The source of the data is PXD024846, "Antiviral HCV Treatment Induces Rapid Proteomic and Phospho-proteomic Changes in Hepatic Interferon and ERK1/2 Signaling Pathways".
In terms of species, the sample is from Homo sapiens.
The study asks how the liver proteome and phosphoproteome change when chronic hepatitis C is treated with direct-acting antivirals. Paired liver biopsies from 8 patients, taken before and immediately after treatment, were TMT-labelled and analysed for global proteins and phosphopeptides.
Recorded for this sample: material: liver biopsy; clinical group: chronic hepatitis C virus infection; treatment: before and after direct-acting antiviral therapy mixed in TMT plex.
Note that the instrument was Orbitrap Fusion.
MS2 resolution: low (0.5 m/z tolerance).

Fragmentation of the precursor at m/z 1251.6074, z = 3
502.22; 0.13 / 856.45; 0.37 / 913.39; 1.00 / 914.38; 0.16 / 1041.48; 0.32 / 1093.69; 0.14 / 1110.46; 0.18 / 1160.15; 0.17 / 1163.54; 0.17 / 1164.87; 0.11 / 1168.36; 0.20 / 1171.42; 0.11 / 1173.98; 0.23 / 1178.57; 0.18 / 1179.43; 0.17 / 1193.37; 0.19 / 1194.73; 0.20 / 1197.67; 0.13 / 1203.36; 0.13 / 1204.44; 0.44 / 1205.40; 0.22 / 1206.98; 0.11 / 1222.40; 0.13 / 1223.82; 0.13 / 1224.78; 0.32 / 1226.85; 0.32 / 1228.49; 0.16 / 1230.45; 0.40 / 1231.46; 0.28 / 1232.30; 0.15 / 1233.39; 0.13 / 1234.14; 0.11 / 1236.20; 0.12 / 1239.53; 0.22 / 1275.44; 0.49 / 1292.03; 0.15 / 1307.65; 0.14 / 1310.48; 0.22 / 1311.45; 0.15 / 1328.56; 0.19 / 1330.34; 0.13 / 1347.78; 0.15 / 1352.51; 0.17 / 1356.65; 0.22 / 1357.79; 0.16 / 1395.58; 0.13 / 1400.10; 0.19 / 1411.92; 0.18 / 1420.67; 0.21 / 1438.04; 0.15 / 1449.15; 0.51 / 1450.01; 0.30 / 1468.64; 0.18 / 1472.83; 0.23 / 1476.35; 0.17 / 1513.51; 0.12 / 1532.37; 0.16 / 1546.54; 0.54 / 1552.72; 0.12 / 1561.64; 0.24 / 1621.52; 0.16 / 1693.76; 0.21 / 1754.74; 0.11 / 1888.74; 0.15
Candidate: no peptide assigned
Observed mass: 3751.800 Da